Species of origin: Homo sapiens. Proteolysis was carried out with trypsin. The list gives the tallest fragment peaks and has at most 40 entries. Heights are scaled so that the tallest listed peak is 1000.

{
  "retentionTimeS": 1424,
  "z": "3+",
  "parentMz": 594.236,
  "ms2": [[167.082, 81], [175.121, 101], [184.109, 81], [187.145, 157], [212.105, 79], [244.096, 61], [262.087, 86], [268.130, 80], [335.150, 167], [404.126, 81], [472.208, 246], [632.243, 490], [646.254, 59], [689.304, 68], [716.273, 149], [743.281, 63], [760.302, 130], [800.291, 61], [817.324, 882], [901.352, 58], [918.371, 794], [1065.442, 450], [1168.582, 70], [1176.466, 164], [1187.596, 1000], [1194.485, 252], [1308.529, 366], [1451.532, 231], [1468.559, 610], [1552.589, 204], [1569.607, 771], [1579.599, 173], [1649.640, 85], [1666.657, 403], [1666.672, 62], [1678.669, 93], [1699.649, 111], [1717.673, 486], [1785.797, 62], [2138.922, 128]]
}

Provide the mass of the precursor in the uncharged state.
1779.686 Da. Working: subtract the proton mass 1.00728 from the m/z, then multiply by 3.

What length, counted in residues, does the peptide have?
The peptide is 14 residues long.

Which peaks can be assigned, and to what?
175.12 -> y1 +R, 335.15 -> y2 +C[Carbamidomethyl], 472.21 -> y3 +H, 632.24 -> y4 +C[Carbamidomethyl], 760.30 -> y5 +Q, 817.32 -> y6 +G, 918.37 -> y7 +T, 1065.44 -> y8 +F, 1194.49 -> y9 +E, 1308.53 -> y10 +N, 1468.56 -> y11 +C[Carbamidomethyl], 1569.61 -> y12 +T, 1666.66 -> y13 +P, 212.11 -> b2 +[Carbamidomethyl]-GP, 716.27 -> b6, 743.28 -> y5-17, 800.29 -> y6-17, 901.35 -> y7-17, 1176.47 -> y9-18, 646.25 -> y10-17^2+, 1451.53 -> y11-17, 1552.59 -> y12-17, 1649.64 -> y13-17, 184.11 -> a2, 244.10 -> int. NE, 262.09 -> int. TC[Carbamidomethyl], 404.13 -> int. C[Carbamidomethyl]NE

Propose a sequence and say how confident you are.
* [Carbamidomethyl]-GPTC[Carbamidomethyl]NEFTGQC[Carbamidomethyl]HC[Carbamidomethyl]R [90%]

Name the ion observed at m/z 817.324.
m/z 817.324 corresponds to y6, i.e. the last 6 residues (GQCHCR), charge 1+.